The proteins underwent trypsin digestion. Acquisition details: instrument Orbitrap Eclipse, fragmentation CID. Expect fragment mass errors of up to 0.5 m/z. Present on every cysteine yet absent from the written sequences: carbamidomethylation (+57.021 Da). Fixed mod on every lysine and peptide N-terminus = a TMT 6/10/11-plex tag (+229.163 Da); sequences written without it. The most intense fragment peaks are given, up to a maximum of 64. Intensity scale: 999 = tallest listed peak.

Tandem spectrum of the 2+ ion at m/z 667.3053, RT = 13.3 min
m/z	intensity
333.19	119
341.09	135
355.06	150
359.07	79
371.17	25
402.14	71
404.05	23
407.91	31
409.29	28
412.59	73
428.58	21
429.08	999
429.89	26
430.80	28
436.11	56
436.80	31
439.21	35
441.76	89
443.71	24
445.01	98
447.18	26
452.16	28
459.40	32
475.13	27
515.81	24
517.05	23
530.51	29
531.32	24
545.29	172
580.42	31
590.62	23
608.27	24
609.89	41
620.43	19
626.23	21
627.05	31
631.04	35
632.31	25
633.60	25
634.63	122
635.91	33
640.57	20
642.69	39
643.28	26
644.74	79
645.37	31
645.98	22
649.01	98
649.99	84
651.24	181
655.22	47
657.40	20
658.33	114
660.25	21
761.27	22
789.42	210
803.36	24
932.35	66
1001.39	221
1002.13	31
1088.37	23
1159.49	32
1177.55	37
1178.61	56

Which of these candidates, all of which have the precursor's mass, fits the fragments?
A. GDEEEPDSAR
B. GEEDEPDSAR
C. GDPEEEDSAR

Option A: GDEEEPDSAR. Count the b and y ions that match: 11 for A, 8 for B and 6 for C.

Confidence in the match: confident, 99%
Labelled peaks: y3 (333.19), y5 (545.29), a4 (632.31), prec-H2O^2 (658.33), b4 (660.25), b5 (789.42), y7 (803.36), y8 (932.35), b7 (1001.39), b8 (1088.37), b9 (1159.49)